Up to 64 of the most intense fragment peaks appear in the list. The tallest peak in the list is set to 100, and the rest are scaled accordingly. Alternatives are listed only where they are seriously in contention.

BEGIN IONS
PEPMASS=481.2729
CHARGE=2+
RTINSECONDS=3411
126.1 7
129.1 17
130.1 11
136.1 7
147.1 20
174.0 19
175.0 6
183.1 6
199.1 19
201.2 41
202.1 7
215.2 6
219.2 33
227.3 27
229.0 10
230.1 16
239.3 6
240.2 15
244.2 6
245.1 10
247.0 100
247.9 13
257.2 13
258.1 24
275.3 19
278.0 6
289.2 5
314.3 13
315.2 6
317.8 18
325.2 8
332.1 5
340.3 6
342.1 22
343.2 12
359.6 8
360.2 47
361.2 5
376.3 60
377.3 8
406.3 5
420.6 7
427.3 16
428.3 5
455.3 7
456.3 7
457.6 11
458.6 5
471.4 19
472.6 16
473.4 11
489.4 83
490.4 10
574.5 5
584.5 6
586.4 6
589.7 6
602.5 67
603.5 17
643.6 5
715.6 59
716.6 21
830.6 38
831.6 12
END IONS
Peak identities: 247.0 -> b(2)+, 489.4 -> y(4)+, 602.5 -> y(5)+, 376.3 -> y(3)+, 715.6 -> y(6)+, 360.2 -> b(3)+, 830.6 -> y(7)+, 219.2 -> a(2)+, 342.1 -> b(3)-H2O+, 716.6 -> y(6)+ M+1, 147.1 -> y(1)+, 275.3 -> y(2)+, 129.1 -> y(1)-H2O+, 603.5 -> y(5)+ M+1, 257.2 -> y(2)-H2O+, 831.6 -> y(7)+ M+1, 490.4 -> y(4)+ M+1, 377.3 -> y(3)+ M+1, 455.3 -> b(4)-H2O+, 584.5 -> y(5)-H2O+, 586.4 -> b(5)+, 361.2 -> b(3)+ M+1
Call: MDLLLTQK
Match probability: 99%
PTMs: none
Formula: C42H76N10O13S
Monoisotopic mass: 960.5314 Da
Precursor mass error: -0.2 ppm
Share of listed intensity explained: 59%
Bond coverage: 7 of 7
Protein's organism: Methylorubrum extorquens
Observed mass: 960.531 Da
Residues whose order the peaks leave open: none

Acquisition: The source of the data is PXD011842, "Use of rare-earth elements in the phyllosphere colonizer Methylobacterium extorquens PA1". Biological source: Methylorubrum extorquens PA1. The sample: strain: PA1; material: bacterial cells. The protease here was trypsin. Measured on Orbitrap Fusion (HCD). Fragment masses are of low resolution, good to about 0.5 m/z.